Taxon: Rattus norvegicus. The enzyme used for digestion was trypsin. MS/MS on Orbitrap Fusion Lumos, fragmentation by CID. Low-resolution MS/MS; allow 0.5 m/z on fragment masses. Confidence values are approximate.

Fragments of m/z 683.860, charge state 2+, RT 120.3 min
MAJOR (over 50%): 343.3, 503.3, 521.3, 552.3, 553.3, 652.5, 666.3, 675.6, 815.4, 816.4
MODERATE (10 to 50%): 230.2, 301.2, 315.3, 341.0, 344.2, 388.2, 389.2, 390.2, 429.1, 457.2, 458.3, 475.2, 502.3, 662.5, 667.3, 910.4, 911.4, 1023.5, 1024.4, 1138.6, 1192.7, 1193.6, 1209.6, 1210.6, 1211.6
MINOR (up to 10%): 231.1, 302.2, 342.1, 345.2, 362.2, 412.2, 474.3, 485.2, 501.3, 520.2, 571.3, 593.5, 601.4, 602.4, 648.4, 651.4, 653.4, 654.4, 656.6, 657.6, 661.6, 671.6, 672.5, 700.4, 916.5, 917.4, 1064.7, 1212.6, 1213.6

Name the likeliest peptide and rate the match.
[+229.1629]-NIGSVDTFER [99%]

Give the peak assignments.
344.2 = b1, 457.2 = b2, 552.3 = y4, 601.4 = b4, 667.3 = y5, 700.4 = b5, 815.4 = b6, 910.4 = y8, 916.5 = b7, 1023.5 = y9, 1192.7 = b9